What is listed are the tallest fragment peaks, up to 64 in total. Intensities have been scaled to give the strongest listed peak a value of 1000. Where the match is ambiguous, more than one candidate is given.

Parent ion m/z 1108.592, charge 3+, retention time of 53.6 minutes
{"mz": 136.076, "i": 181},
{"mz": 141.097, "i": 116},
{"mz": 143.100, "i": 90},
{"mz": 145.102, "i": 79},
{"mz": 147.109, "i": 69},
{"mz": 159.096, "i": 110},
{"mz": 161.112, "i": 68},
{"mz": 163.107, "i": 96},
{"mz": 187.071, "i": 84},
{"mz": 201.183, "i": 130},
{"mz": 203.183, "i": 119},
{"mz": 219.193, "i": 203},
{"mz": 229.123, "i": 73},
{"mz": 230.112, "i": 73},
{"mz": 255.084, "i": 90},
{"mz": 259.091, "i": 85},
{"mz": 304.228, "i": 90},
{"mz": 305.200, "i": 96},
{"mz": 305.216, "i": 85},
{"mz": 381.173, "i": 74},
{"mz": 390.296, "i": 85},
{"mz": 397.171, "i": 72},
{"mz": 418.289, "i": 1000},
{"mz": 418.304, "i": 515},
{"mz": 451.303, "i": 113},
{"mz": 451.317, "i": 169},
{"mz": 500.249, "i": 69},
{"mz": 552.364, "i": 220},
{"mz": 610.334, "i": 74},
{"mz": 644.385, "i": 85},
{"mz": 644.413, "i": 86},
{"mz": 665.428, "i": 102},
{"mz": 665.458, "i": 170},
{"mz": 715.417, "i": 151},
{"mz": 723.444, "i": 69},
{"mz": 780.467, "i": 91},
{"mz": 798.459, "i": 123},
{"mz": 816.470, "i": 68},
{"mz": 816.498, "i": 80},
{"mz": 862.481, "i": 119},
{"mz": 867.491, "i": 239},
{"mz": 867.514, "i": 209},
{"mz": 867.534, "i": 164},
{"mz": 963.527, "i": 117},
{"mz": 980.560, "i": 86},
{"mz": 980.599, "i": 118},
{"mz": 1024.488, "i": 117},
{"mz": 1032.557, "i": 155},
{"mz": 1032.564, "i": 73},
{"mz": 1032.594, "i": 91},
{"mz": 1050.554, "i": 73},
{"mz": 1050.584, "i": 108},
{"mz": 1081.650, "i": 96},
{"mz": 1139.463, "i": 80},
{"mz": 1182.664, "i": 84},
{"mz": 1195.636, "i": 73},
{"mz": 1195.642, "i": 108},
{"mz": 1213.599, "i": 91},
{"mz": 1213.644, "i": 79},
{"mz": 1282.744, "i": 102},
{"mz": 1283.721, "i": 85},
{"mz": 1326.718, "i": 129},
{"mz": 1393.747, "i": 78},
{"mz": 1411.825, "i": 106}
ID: (+304.21)-LPEATFSYLDDAGEVQTTTISDLTK(+304.21) (prob. 99%)
Elemental formula: C133[13C]14H235N33[15N]2O51
Theoretical neutral mass: 3322.7282 Da
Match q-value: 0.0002
Fragment ions:
{"mz": 136.076, "i": 181} <immonium Y>,
{"mz": 141.097, "i": 116} <?>,
{"mz": 143.100, "i": 90} <?>,
{"mz": 145.102, "i": 79} <?>,
{"mz": 147.109, "i": 69} <?>,
{"mz": 159.096, "i": 110} <?>,
{"mz": 161.112, "i": 68} <?>,
{"mz": 163.107, "i": 96} <?>,
{"mz": 187.071, "i": 84} <int(DA)>,
{"mz": 201.183, "i": 130} <?>,
{"mz": 203.183, "i": 119} <?>,
{"mz": 219.193, "i": 203} <?>,
{"mz": 229.123, "i": 73} <?>,
{"mz": 230.112, "i": 73} <int(QT)>,
{"mz": 255.084, "i": 90} <?>,
{"mz": 259.091, "i": 85} <?>,
{"mz": 304.228, "i": 90} <?>,
{"mz": 305.200, "i": 96} <?>,
{"mz": 305.216, "i": 85} <?>,
{"mz": 381.173, "i": 74} <?>,
{"mz": 390.296, "i": 85} <a1>,
{"mz": 397.171, "i": 72} <?>,
{"mz": 418.289, "i": 1000} <b1>,
{"mz": 418.304, "i": 515} <?>,
{"mz": 451.303, "i": 113} <?>,
{"mz": 451.317, "i": 169} <y1>,
{"mz": 500.249, "i": 69} <?>,
{"mz": 552.364, "i": 220} <y2>,
{"mz": 610.334, "i": 74} <?>,
{"mz": 644.385, "i": 85} <b3>,
{"mz": 644.413, "i": 86} <?>,
{"mz": 665.428, "i": 102} <?>,
{"mz": 665.458, "i": 170} <y3>,
{"mz": 715.417, "i": 151} <b4>,
{"mz": 723.444, "i": 69} <?>,
{"mz": 780.467, "i": 91} <y4>,
{"mz": 798.459, "i": 123} <b5-H2O>,
{"mz": 816.470, "i": 68} <b5>,
{"mz": 816.498, "i": 80} <?>,
{"mz": 862.481, "i": 119} <?>,
{"mz": 867.491, "i": 239} <?>,
{"mz": 867.514, "i": 209} <y5>,
{"mz": 867.534, "i": 164} <?>,
{"mz": 963.527, "i": 117} <b6>,
{"mz": 980.560, "i": 86} <?>,
{"mz": 980.599, "i": 118} <y6>,
{"mz": 1024.488, "i": 117} <?>,
{"mz": 1032.557, "i": 155} <?>,
{"mz": 1032.564, "i": 73} <b7-H2O>,
{"mz": 1032.594, "i": 91} <?>,
{"mz": 1050.554, "i": 73} <?>,
{"mz": 1050.584, "i": 108} <b7>,
{"mz": 1081.650, "i": 96} <y7>,
{"mz": 1139.463, "i": 80} <?>,
{"mz": 1182.664, "i": 84} <?>,
{"mz": 1195.636, "i": 73} <b8-H2O>,
{"mz": 1195.642, "i": 108} <?>,
{"mz": 1213.599, "i": 91} <?>,
{"mz": 1213.644, "i": 79} <b8>,
{"mz": 1282.744, "i": 102} <?>,
{"mz": 1283.721, "i": 85} <y9>,
{"mz": 1326.718, "i": 129} <b9>,
{"mz": 1393.747, "i": 78} <?>,
{"mz": 1411.825, "i": 106} <?>

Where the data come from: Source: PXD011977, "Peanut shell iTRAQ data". Sample: Arachis hypogaea. The proteins were cleaved with trypsin. Instrument: TripleTOF 5600.